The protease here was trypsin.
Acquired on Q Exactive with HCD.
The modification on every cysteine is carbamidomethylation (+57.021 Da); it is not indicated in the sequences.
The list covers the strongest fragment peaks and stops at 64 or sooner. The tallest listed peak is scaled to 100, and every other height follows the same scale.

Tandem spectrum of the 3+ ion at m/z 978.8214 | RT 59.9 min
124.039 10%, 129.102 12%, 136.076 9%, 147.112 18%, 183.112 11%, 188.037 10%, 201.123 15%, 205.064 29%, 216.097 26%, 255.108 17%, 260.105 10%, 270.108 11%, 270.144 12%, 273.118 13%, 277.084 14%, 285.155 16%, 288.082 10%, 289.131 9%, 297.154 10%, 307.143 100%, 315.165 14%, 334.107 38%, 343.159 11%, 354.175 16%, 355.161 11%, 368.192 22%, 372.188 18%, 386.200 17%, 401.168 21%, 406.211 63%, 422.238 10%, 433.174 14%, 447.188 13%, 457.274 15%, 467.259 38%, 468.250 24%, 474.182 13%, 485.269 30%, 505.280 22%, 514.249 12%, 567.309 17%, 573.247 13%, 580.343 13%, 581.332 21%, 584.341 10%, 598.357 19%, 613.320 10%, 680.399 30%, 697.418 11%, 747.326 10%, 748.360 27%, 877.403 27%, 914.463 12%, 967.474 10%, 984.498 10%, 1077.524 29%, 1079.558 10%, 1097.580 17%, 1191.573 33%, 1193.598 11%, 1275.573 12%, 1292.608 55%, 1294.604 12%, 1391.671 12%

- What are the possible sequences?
  IGNTVLVDDGLIGM(+15.99)EVTNVTENEVVCK, probability 99%

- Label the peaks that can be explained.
  129.102 = y1-H2O; 147.112 = y1; 183.112 = int(TV-H2O); 201.123 = int(TV); 205.064 = int(GM(+15.99)); 216.097 = int(NT); 255.108 = int(GNT-H2O); 260.105 = int(VC); 273.118 = int(GNT); 277.084 = int(M(+15.99)E); 285.155 = b3; 288.082 = int(DDG); 289.131 = y2-H2O; 297.154 = int(NTV-H2O); 307.143 = y2; 315.165 = int(NTV); 334.107 = int(GM(+15.99)E); 343.159 = int(NEV); 368.192 = b4-H2O; 372.188 = int(GNTV); 386.200 = b4; 401.168 = int(DDGL); 406.211 = y3; 433.174 = int(GM(+15.99)EV); 447.188 = int(IGM(+15.99)E); 457.274 = a5; 467.259 = b5-H2O; 468.250 = b5-NH3; 474.182 = int(TENE); 485.269 = b5; 505.280 = y4; 580.343 = b6-H2O; 581.332 = b6-NH3; 598.357 = b6; 680.399 = b7-NH3; 697.418 = b7; 748.360 = y6; 877.403 = y7; 967.474 = b10-NH3; 984.498 = b10; 1077.524 = y9; 1079.558 = b11-H2O; 1097.580 = b11; 1191.573 = y10; 1275.573 = y11-NH3; 1292.608 = y11; 1391.671 = y12

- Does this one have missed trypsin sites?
  No missed sites.

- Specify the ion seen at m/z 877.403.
  What appears at m/z 877.403 is y7, namely the last 7 residues (ENEVVCK), charge 1+.

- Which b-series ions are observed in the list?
  b3, b4, b5, b6, b7, b10 and b11.